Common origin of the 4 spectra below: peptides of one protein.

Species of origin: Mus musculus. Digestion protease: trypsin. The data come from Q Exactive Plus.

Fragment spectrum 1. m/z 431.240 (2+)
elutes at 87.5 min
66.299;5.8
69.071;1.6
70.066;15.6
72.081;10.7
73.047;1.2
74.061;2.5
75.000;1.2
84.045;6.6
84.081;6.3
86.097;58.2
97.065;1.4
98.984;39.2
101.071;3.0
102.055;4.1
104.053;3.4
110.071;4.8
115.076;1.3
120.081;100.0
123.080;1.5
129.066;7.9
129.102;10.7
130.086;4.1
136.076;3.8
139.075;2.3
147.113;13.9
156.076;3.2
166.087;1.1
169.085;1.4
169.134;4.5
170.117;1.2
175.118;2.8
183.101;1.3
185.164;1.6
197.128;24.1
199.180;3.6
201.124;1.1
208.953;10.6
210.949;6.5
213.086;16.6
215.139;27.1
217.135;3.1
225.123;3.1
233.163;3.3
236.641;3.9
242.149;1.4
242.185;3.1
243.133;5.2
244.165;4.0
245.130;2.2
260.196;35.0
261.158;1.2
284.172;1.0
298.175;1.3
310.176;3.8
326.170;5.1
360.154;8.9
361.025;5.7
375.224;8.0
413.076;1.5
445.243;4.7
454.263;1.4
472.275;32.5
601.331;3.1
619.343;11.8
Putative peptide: EIFPDIK, probability 0.95
Labelled peaks: 147.113: y1; 260.196: y2; 375.224: y3; 472.275: y4; 236.641: y4++; 619.343: y5; 310.176: y5++; 243.133: b2; 129.102: y1-H2O; 130.086: y1-NH3; 242.185: y2-H2O; 454.263: y4-H2O; 601.331: y5-H2O; 225.123: b2-H2O; 102.055: a1; 215.139: a2; 213.086: internal PD; 217.135: internal FP-CO; 233.163: internal IF-CO; 245.130: internal FP; 261.158: internal IF; 326.170: internal PDI; 360.154: internal FPD; 70.066: immonium P; 84.045: immonium E-H2O; 84.081: immonium K-NH3; 86.097: immonium L/I; 120.081: immonium F

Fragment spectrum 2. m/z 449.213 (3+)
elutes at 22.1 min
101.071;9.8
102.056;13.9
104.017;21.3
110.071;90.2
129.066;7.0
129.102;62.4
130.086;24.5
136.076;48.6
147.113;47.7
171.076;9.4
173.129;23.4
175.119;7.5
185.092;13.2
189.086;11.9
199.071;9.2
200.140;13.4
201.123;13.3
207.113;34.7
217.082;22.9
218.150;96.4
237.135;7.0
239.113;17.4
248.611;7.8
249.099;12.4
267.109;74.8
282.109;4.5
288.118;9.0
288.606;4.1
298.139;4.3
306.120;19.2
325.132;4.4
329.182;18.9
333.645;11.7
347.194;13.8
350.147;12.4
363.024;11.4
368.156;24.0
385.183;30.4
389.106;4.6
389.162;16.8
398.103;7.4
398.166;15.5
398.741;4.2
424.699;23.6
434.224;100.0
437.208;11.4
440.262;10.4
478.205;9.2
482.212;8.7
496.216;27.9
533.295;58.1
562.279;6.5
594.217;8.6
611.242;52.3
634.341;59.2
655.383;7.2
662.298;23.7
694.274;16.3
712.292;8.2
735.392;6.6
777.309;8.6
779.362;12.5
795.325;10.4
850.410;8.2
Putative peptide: HETQDTTVSEAK, probability 0.99
Labelled peaks: 147.113: y1; 218.150: y2; 347.194: y3; 434.224: y4; 533.295: y5; 634.341: y6; 735.392: y7; 850.410: y8; 267.109: b2; 368.156: b3; 496.216: b4; 248.611: b4++; 611.242: b5; 712.292: b6; 129.102: y1-H2O; 130.086: y1-NH3; 200.140: y2-H2O; 201.123: y2-NH3; 329.182: y3-H2O; 249.099: b2-H2O; 350.147: b3-H2O; 478.205: b4-H2O; 594.217: b5-NH3; 694.274: b6-H2O; 795.325: b7-H2O; 398.166: b7-H2O++; 239.113: a2; 189.086: internal DT-CO; 199.071: internal DT-H2O; 217.082: internal DT; 288.118: internal SEA; 101.071: immonium Q; 102.056: immonium E; 110.071: immonium H

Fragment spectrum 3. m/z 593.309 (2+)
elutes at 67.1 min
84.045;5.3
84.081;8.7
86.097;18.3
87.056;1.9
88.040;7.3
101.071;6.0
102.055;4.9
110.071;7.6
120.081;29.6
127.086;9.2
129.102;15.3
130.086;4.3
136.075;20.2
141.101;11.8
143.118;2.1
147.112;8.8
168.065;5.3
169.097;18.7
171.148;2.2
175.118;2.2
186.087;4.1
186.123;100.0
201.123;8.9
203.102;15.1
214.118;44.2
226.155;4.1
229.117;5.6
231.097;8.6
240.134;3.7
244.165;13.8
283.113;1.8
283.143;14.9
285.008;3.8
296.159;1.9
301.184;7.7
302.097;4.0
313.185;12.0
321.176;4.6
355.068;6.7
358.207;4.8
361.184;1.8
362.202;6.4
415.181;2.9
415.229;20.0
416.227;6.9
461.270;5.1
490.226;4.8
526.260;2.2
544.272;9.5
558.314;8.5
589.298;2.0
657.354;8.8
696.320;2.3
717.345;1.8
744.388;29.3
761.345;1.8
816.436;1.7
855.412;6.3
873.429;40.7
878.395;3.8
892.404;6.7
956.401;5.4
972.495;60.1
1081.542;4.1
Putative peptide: NVVESLEGGGPK, probability 0.99
Labelled peaks: 147.112: y1; 244.165: y2; 301.184: y3; 358.207: y4; 415.229: y5; 544.272: y6; 657.354: y7; 744.388: y8; 873.429: y9; 972.495: y10; 214.118: b2; 313.185: b3; 129.102: y1-H2O; 130.086: y1-NH3; 226.155: y2-H2O; 526.260: y6-H2O; 855.412: y9-H2O; 296.159: b3-NH3; 87.056: a1; 186.123: a2; 201.123: internal SL; 229.117: internal VE; 84.045: immonium E-H2O; 84.081: immonium K-NH3; 86.097: immonium L/I; 102.055: immonium E

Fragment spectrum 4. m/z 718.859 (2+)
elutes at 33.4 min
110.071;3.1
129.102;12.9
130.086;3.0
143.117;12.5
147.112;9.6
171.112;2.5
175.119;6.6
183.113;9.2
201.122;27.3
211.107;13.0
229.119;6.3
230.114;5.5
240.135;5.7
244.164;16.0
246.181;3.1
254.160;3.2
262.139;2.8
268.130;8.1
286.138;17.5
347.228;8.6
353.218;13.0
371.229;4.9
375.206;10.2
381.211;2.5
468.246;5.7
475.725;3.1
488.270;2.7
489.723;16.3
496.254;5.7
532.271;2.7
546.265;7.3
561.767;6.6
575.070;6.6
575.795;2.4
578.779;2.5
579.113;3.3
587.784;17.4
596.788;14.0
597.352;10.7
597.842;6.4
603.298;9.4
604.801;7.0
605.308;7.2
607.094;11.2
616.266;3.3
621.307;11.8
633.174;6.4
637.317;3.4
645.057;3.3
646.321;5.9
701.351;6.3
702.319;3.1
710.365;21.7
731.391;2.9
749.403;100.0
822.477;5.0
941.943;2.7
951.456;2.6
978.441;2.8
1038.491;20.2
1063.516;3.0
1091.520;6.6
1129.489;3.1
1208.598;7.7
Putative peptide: EVGISSDPRPHDK, probability 0.99
Labelled peaks: 147.112: y1; 262.139: y2; 496.254: y4; 749.403: y6; 375.206: y6++; 951.456: y8; 1038.491: y9; 1208.598: y11; 604.801: y11++; 229.119: b2; 286.138: b3; 129.102: y1-H2O; 130.086: y1-NH3; 731.391: y6-H2O; 211.107: b2-H2O; 268.130: b3-H2O; 381.211: b4-H2O; 468.246: b5-H2O; 201.122: a2; 143.117: internal GI-CO; 171.112: internal GI; 254.160: internal PR; 488.270: internal PRPH; 603.298: internal PRPHD; 110.071: immonium H

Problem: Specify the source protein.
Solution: DNA-binding protein Rfx5 (Rfx5, Q9JL61).

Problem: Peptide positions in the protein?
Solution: EIFPDIK (140-146), NVVESLEGGGPK (268-279), EVGISSDPRPHDK (458-470), HETQDTTVSEAK (495-506).

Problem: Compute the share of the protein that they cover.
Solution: 44 of 658 residues, which is 7%.